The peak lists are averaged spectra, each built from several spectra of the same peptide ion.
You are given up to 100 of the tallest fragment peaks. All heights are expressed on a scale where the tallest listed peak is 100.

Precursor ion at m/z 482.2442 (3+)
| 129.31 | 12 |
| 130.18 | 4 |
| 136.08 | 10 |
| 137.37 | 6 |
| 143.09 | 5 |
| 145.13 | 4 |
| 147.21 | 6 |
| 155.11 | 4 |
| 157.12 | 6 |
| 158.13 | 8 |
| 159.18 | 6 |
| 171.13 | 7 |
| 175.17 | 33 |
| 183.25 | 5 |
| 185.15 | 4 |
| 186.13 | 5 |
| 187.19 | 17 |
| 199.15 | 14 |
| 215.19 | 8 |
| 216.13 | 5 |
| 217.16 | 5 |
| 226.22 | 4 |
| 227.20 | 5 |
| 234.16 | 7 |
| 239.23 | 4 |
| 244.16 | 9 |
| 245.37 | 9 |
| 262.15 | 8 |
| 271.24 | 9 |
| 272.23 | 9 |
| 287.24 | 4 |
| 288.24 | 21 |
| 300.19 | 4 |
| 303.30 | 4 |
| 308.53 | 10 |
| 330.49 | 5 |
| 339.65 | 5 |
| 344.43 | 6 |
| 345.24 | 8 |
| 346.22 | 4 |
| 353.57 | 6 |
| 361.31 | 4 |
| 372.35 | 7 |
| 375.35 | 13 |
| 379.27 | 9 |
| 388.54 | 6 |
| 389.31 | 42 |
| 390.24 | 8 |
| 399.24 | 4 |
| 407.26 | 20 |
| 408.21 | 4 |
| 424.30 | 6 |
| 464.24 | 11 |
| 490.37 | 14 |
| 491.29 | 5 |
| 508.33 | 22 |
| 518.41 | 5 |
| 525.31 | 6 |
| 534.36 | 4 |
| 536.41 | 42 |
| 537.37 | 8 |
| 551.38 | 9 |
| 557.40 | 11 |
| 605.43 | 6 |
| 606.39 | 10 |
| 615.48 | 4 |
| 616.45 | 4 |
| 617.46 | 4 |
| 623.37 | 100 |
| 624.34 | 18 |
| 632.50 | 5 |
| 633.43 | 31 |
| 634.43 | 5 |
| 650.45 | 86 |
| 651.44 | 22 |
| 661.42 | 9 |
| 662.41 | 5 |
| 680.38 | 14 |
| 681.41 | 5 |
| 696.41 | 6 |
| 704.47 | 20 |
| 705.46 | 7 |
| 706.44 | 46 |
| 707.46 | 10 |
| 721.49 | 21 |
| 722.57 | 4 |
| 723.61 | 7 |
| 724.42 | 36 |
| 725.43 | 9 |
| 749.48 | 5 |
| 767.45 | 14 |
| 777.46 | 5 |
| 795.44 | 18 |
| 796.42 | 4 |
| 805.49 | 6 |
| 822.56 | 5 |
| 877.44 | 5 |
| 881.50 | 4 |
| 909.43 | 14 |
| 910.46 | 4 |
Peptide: RSYTDTANFTLR (confident, 99%)
Mods: none
Share of listed intensity explained: 60%
Backbone bonds with an ion: 10 of 11
Residues whose order the peaks leave open: R1-S2
Fragment matches: b5 at 623.37, y5 at 650.45, y4 at 536.41, y3 at 389.31, b6 at 724.42, y1 at 175.17, y5-NH3 at 633.43, b4 at 508.33, y5 iso1 at 651.44, y2 at 288.24, y6 at 721.49, b3 at 407.26, y6-NH3 at 704.47, b5 iso1 at 624.34, b7 at 795.44, b8 at 909.43, b4-H2O at 490.37, b5-NH3 at 606.39, Imm-Y at 136.08, y2-NH3 at 271.24, b2 at 244.16, b6 iso1 at 725.43, a3 at 379.27, y4 iso1 at 537.37, y1-NH3 at 158.13, y6-NH3 iso1 at 705.46, y4-H2O at 518.41, y5-NH3 iso1 at 634.43, b2-NH3 at 227.20, b7-H2O at 777.46, y7 at 822.56, b7 iso1 at 796.42, y6 iso1 at 722.57, b8 iso1 at 910.46, b2-H2O at 226.22, b3 iso1 at 408.21, y6++ at 361.31

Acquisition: Source organism: Zea mays. Acquired with HCD fragmentation. Low-resolution MS/MS; allow 0.5 m/z on fragment masses.